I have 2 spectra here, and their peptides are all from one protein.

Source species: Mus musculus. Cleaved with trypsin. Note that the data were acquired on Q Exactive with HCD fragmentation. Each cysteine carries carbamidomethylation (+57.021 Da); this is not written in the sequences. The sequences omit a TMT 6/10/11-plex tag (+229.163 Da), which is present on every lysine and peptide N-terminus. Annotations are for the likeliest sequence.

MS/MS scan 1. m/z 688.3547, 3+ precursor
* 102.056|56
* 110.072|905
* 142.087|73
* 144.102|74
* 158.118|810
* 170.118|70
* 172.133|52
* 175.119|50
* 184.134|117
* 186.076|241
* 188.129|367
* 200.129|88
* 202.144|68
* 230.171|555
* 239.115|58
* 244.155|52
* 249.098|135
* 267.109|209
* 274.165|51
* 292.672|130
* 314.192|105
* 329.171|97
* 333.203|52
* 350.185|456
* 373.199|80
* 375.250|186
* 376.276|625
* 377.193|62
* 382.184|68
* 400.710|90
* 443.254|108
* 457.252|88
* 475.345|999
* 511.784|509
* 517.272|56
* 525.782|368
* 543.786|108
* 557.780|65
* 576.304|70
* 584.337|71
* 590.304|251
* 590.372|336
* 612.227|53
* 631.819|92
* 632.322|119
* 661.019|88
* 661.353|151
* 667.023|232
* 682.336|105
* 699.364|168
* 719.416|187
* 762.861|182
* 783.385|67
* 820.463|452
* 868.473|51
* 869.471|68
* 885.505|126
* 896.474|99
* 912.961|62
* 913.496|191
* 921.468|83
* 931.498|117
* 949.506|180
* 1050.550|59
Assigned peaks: 102.056 -> imm E | 110.072 -> imm H | 230.171 -> tag ion | 376.276 -> y1 | 382.184 -> b4²⁺ | 475.345 -> y2 | 543.786 -> y7²⁺ | 557.780 -> b7²⁺ | 584.337 -> b3-CH4SO | 590.372 -> y3 | 667.023 -> prec-CH4SO³⁺ | 699.364 -> y10-H2O²⁺ | 719.416 -> y4 | 820.463 -> y5 | 913.496 -> b6-CH4SO | 931.498 -> y6-H2O | 949.506 -> y6 | 1050.550 -> b7-CH4SO
Likeliest peptide: M[Oxidation]RDDTLHETEDVK, 99%

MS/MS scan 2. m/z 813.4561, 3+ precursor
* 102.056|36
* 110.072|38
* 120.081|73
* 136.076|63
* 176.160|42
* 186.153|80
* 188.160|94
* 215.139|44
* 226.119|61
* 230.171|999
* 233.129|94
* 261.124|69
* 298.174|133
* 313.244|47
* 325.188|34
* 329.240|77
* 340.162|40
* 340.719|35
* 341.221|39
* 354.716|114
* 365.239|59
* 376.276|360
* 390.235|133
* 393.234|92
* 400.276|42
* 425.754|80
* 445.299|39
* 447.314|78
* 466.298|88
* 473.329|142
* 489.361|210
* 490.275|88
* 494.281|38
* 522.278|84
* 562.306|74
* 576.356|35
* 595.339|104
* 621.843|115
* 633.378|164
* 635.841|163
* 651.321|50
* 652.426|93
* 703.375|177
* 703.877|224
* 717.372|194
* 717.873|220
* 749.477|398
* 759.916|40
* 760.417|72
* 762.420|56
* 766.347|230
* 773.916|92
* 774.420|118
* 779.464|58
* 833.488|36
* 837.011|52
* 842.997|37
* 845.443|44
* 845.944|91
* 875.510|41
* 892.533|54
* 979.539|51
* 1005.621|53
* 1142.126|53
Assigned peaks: 102.056 -> imm E | 120.081 -> imm F | 136.076 -> imm Y | 230.171 -> tag ion | 365.239 -> a1 | 376.276 -> y1 | 393.234 -> b1 | 489.361 -> y2 | 494.281 -> a2 | 522.278 -> b2 | 562.306 -> b5²⁺ | 635.841 -> b6²⁺ | 651.321 -> b3 | 652.426 -> y3 | 717.372 -> b7²⁺ | 717.873 -> b7²⁺ iso1 | 749.477 -> y4 | 766.347 -> b4 | 773.916 -> b8²⁺ | 774.420 -> b8²⁺ iso1 | 837.011 -> y9²⁺ | 845.443 -> b9²⁺ | 875.510 -> y5-NH3 | 892.533 -> y5 | 1005.621 -> y6
Likeliest peptide: YEEDKFYLE[Methyl]PYLK, 90%

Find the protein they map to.
Cytochrome b-c1 complex subunit 7 (Uqcrb, Q9D855).

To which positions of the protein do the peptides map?
MRDDTLHETEDVK (33-45), YEEDKFYLEPYLK (84-96).

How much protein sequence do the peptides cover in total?
The peptides include 26 of the 111 residues of the protein (23%).